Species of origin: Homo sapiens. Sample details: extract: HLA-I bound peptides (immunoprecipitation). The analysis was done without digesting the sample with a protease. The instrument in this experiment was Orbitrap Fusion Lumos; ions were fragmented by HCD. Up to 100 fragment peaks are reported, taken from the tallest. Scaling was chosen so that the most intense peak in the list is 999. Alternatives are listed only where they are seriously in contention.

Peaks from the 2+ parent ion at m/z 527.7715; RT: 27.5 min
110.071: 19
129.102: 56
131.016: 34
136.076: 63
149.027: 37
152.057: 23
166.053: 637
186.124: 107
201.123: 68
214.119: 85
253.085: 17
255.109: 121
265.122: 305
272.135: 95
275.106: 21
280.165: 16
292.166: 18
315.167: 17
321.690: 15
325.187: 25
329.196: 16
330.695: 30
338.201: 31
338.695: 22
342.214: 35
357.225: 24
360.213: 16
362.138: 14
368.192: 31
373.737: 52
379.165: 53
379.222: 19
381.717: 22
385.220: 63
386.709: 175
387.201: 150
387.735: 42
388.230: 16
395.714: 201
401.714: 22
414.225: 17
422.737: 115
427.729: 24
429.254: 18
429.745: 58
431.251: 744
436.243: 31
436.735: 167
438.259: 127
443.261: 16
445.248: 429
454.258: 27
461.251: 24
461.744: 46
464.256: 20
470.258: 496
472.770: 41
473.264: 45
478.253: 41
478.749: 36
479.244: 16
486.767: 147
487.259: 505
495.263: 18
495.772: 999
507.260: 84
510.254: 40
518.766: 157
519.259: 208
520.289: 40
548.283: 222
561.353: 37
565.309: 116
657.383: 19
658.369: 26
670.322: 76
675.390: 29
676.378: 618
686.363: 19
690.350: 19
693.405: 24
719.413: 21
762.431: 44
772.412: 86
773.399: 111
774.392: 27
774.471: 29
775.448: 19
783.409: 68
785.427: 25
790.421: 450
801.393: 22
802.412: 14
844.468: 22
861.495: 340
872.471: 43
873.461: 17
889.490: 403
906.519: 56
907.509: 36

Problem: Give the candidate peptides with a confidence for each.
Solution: DRIYKNVM[+15.9949], probability 99%

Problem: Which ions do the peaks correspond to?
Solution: 136.08 [Imm-Y] | 166.05 [y1] | 186.12 [NV-CO internal] | 201.12 [y2-CH4SO] | 214.12 [NV internal] | 255.11 [b2-NH3] | 265.12 [y2] | 272.14 [b2] | 292.17 [YK internal] | 315.17 [y3-CH4SO] | 338.70 [b5^2+] | 342.21 [KNV internal] | 357.23 [a3] | 362.14 [y3-NH3] | 368.19 [b3-NH3] | 379.17 [y3] | 385.22 [b3] | 386.71 [b6-H2O^2+] | 387.20 [b6-NH3^2+] | 395.71 [b6^2+] | 436.24 [b7-H2O^2+] | 436.74 [b7-NH3^2+] | 438.26 [y7-CH4SO^2+] | 443.26 [y4-CH4SO] | 445.25 [b7^2+] | 461.74 [y7-NH3^2+] | 470.26 [y7^2+] | 495.77 [precursor-CH4SO^2+] | 507.26 [y4] | 518.77 [precursor-H2O^2+] | 519.26 [precursor-NH3^2+] | 520.29 [a4] | 548.28 [b4] | 561.35 [RIYK internal] | 658.37 [b5-H2O] | 670.32 [y5] | 676.38 [b5] | 719.41 [y6-CH4SO] | 762.43 [a6] | 772.41 [b6-H2O] | 773.40 [b6-NH3] | 783.41 [y6] | 790.42 [b6] | 861.50 [a7] | 872.47 [b7-NH3] | 889.49 [b7]

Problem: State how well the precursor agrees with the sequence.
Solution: With a calculated m/z of 527.7711, the error comes to +0.7 ppm.

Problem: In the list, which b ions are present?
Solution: b2, b3, b4, b5, b6 and b7.

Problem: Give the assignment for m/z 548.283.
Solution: Ion: b4. m/z: 548.283. Corresponds to the first 4 residues (DRIY), charge 1+.